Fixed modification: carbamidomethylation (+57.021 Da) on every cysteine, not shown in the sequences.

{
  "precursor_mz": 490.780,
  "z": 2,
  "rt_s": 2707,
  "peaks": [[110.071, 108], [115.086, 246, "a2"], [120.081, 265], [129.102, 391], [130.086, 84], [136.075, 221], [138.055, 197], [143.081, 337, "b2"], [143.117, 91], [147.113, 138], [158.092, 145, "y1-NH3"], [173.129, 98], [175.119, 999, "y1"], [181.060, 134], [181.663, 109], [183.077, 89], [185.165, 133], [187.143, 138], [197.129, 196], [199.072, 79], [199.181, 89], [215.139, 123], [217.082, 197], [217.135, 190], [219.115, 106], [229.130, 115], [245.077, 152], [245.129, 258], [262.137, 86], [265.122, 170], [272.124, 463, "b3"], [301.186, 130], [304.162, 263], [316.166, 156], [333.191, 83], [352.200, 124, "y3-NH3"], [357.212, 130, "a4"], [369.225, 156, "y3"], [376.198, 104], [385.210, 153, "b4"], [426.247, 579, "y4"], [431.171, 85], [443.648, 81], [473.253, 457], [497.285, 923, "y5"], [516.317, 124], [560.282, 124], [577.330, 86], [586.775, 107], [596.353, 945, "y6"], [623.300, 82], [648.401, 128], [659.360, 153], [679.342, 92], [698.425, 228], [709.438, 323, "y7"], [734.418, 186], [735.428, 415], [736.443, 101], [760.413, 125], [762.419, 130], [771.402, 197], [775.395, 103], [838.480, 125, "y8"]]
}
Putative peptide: AAEIVAGPPR [confident, 99%]
Mods: none | Intensity explained: 42% | Bonds covered: 7 of 9 | Protein match: Dihydroneopterin aldolase (folB, P9WNC5) | Protein positions: 61-70 | Residues the ladder does not order: none

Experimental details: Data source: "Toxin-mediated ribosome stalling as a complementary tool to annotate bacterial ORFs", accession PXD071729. The sample derives from Mycobacterium tuberculosis H37Rv. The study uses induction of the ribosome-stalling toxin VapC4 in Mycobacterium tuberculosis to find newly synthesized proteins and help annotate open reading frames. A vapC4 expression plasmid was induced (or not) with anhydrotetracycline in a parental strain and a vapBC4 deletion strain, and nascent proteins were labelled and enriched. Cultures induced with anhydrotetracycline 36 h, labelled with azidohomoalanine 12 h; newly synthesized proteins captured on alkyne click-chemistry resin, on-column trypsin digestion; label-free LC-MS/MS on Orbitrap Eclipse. Digest: trypsin. What were the spectra measured on? Orbitrap Eclipse.